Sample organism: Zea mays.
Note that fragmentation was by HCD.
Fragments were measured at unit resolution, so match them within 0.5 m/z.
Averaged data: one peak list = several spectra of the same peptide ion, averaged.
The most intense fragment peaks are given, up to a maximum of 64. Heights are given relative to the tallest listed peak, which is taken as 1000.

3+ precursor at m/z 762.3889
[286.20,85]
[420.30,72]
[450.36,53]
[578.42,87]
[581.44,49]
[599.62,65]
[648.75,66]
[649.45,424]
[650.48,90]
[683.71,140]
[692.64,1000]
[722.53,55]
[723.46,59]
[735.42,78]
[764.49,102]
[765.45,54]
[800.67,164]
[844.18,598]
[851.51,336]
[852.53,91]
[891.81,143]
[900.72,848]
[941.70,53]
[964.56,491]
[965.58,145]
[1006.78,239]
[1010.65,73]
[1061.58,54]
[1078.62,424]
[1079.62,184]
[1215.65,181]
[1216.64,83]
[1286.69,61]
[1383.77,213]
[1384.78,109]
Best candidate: SSVLVISTDPAHNLSDAFQQR
Confidence: 99%
Not ruled out: none in contention
Mods: none | Elemental formula: C98H157N29O34 | Monoisotopic mass: 2284.1448 Da | Share of listed intensity explained: 92% | Cleavages seen: 13 of 20 | Stretches of unproven order: S1-V3, L4-V5, T8-D9, F18-R21
Assignments: 286.20 = y2-NH3, 578.42 = y4, 581.44 = b6-H2O, 649.45 = y5, 650.48 = y5 isotope, 683.71 = y12-H2O++, 692.64 = y12++, 764.49 = y6, 765.45 = y6 isotope, 800.67 = y14++, 844.18 = y15++, 851.51 = y7, 852.53 = y7 isotope, 891.81 = y16-H2O++, 900.72 = y16++, 964.56 = y8, 965.58 = y8 isotope, 1006.78 = y18++, 1061.58 = y9-NH3, 1078.62 = y9, 1079.62 = y9 isotope, 1215.65 = y10, 1216.64 = y10 isotope, 1286.69 = y11, 1383.77 = y12, 1384.78 = y12 isotope